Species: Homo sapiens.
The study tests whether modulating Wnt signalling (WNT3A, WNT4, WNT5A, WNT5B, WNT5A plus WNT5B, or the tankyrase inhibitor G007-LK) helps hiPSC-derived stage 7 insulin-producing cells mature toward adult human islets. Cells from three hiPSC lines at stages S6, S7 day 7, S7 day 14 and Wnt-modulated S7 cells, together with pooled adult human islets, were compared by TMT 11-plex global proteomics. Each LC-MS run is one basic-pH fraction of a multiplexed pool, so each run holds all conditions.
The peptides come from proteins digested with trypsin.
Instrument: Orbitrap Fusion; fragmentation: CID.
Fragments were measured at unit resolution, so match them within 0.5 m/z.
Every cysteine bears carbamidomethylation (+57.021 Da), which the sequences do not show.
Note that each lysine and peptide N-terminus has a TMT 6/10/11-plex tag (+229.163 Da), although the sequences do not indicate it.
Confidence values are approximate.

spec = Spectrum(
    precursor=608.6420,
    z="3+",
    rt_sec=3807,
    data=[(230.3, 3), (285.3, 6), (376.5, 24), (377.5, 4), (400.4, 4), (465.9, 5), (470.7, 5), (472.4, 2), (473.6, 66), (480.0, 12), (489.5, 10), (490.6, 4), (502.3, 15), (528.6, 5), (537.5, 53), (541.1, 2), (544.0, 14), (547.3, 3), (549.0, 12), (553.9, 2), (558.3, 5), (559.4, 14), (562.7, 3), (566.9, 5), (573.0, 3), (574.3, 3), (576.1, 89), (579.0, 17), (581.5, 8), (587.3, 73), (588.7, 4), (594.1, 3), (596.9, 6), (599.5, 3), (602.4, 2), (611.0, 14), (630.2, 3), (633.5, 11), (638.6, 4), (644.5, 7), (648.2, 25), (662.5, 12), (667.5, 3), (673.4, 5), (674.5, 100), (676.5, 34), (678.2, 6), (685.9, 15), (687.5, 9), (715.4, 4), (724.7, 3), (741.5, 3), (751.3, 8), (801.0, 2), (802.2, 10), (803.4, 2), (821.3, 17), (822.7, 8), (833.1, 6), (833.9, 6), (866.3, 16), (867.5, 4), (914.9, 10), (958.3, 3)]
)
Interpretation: ITDDFHDM[Oxidation]MPK
Certainty: fair
Other contenders: ITDDFHDMM[Oxidation]PK (speculative)
Protein: Endoplasmin (HSP90B1, P14625) | Neutral mass: 1822.904 Da
Ion assignments (top candidate): y2 +PK (473.6) | y4 +M[Oxidation]M (751.3) | y5 +D (866.3) | y6²⁺ +H (502.3) | y7²⁺ +F (576.1) | y8²⁺ +D (633.5) | y10²⁺ +TD (741.5) | b3 +ITD (559.4) | b4 +D (674.5) | b5 +F (821.3) | b6²⁺ +H (480.0) | b7²⁺ +D (537.5) | b8²⁺ +M[Oxidation] (611.0) | b9²⁺ +M (676.5) | y3-NH3 (587.3) | y1 or y4²⁺ (376.5)